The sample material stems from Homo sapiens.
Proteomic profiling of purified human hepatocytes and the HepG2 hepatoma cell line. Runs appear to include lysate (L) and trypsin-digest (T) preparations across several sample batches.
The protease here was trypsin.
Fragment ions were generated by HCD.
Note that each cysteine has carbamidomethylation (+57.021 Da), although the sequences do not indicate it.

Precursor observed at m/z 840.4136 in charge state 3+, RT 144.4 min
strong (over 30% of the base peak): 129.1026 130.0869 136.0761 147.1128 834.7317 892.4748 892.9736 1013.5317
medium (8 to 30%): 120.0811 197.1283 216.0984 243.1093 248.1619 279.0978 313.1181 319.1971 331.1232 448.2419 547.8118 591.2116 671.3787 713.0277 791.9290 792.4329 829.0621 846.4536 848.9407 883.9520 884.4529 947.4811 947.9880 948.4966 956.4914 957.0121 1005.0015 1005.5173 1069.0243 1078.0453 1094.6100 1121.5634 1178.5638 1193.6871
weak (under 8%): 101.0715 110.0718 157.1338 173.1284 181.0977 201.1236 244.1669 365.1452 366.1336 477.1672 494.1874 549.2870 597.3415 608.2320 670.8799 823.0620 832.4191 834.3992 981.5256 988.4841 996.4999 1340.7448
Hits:
  YN(deam)SQNQSNNQFVLYRITEATK (favoured, 75%)
  YNSQ(deam)NQSNNQFVLYRITEATK (outside chance, 20%)
Localization is not certain.
Source protein: Kininogen-1 (KNG1, P01042) | Position in protein: 44-64
Matched peaks under the best match:
* 101.07 = Imm-Q
* 120.08 = Imm-F
* 129.10 = y1-H2O
* 130.09 = y1-NH3
* 136.08 = Imm-Y
* 147.11 = y1
* 216.10 = int SQ
* 243.11 = int QN
* 248.16 = y2
* 279.10 = b2
* 319.20 = y3
* 331.12 = int N(deam)SQ
* 366.13 = b3
* 448.24 = y4
* 477.17 = b4-NH3
* 494.19 = b4
* 547.81 = y9++
* 549.29 = y5
* 591.21 = b5-NH3
* 597.34 = y10++
* 608.23 = b5
* 670.88 = y11++
* 791.93 = y13++
* 792.43 = y13++ M+1
* 834.40 = p-H2O+++
* 834.73 = p-NH3+++
* 848.94 = y14++
* 883.95 = y15-NH3++
* 884.45 = y15-NH3++ M+1
* 892.47 = y15++
* 892.97 = y15++ M+1
* 947.48 = y16-H2O++
* 947.99 = y16-NH3++
* 948.50 = y16-NH3++ M+1
* 956.49 = y16++
* 981.53 = y8
* 1005.00 = y17-NH3++
* 1013.53 = y17++
* 1069.02 = y18-NH3++
* 1094.61 = y9
* 1178.56 = y20++
* 1193.69 = y10
* 1340.74 = y11